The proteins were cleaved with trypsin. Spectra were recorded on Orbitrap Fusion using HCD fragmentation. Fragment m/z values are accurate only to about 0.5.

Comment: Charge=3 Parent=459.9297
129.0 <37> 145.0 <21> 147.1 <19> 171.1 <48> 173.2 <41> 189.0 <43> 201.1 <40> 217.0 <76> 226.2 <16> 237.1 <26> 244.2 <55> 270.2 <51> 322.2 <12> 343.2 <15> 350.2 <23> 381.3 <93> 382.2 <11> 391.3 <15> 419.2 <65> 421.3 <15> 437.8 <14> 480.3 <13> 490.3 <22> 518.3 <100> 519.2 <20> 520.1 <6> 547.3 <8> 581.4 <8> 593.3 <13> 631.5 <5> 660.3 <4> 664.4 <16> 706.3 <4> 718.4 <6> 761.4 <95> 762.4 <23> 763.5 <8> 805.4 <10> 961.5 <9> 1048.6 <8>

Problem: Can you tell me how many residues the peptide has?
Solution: Number of residues: 13.

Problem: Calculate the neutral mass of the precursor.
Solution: 1376.767 Da, i.e. (m/z − 1.00728) × 3.

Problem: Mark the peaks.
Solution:
y1 +K: 147.1
y2 +P: 244.2
y3 +V: 343.2
y4 +H: 480.3
y5 +L: 593.3
y6 +A: 664.4
y7 +P: 761.4
y7^2: 381.3
y8^2 +L: 437.8
y9 +S: 961.5
y10 +S: 1048.6
y10^3: 350.2
y11^2 +L: 581.4
b2 +TD: 217.0
b10^2: 518.3
y1-18: 129.0
y2-18: 226.2
a2: 189.0
y7 13C: 762.4

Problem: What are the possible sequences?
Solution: TDLSSLPALHVPK
Estimated confidence: very strong, 99%